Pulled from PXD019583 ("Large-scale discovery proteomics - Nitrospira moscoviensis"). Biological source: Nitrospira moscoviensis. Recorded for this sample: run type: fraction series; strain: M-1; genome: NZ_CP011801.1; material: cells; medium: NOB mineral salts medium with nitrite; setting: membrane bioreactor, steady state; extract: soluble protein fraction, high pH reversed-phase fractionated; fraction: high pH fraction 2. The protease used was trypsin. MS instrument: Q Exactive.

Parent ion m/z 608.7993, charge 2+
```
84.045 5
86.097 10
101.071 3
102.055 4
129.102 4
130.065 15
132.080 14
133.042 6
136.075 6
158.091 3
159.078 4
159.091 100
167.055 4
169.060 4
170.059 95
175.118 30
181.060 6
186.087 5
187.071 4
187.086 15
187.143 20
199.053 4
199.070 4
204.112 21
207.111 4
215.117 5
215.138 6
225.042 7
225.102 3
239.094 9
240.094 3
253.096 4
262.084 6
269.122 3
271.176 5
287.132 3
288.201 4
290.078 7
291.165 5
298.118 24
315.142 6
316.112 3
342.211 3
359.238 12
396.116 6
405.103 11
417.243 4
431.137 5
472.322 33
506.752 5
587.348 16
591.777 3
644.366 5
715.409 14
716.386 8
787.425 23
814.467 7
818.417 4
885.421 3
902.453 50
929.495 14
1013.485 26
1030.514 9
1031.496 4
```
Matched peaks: {"y1": 175.118, "y2": 288.201, "y3": 359.238, "y4": 472.322, "y5": 587.348, "y6": 716.386, "y7": 787.425, "y8": 902.453, "y9": 1030.514, "b2": 315.142, "y1-NH3": 158.091, "y2-NH3": 271.176, "y3-NH3": 342.211, "y8-NH3": 885.421, "y9-NH3": 1013.485, "y9-H2O^2+": 506.752, "b2-NH3": 298.118, "int DA": 187.071, "int DAE": 316.112, "int DAED": 431.137, "immonium E-H2O": 84.045, "immonium L/I": 86.097, "immonium Q": 101.071, "immonium E": 102.055, "immonium W": 159.091}
Candidate sequences:
1. WQDAEDIAIR (99%)
Modified residues: none | Intensity explained: 52% | Bonds covered: 9 of 9 | Protein match: Iron-sulfur cluster assembly protein IscX (iscX, A0A0K2GIC7) | Position in protein: 5-14 | Observed mass: 1215.584 Da | Residues the ladder does not order: none